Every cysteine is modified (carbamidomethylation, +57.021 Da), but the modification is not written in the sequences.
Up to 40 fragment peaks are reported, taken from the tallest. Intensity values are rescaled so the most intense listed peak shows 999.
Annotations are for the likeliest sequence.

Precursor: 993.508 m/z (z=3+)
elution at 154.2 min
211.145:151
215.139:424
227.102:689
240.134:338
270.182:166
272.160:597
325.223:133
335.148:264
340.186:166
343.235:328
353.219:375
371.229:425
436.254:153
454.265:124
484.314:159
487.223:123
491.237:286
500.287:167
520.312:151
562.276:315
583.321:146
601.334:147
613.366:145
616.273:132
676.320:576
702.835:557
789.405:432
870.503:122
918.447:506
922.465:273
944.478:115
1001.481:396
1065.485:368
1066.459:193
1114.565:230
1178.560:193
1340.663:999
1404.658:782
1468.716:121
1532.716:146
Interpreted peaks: 335.148 [y2] | 491.237 [y4] | 562.276 [y5] | 676.320 [y6] | 789.405 [y7] | 918.447 [y8] | 1065.485 [y9] | 1178.560 [y10] | 1404.658 [y12] | 702.835 [y12++] | 1532.716 [y14] | 215.139 [b2] | 272.160 [b3] | 371.229 [b4] | 484.314 [b5] | 870.503 [b9] | 1001.481 [y9-CH4SO] | 1114.565 [y10-CH4SO] | 1340.663 [y12-CH4SO] | 1468.716 [y14-CH4SO] | 353.219 [b4-H2O] | 613.366 [b6-H2O] | 343.235 [a4] | 227.102 [internal-PE] | 240.134 [internal-PAA] | 270.182 [internal-LGV] | 340.186 [internal-PEI] | 454.265 [internal-PAALT] | 487.223 [internal-PEIM(ox)] | 601.334 [internal-PAALTF]
Call: TLGVIFPAALTFNTGAPEIM(ox)EINAGVCR
Chance of being right: 99%
Modifications: oxidation on M20; Elemental formula: C132H212N34O40S2; Monoisotopic mass: 2977.5042 Da; Intensity explained: 87%; Backbone bonds with an ion: 15 of 27; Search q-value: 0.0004; Protein: Pyrimidine/purine nucleoside phosphorylase (ppnP, Q1LJA2); Species: Cupriavidus metallidurans

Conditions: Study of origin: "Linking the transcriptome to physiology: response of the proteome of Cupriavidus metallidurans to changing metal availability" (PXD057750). Taxonomy: Cupriavidus metallidurans CH34. The sample: medium: Tris-buffered mineral salt medium with sodium gluconate. The protease used was trypsin. The mass spectrometer used was Orbitrap Exploris 480, with HCD as the fragmentation method.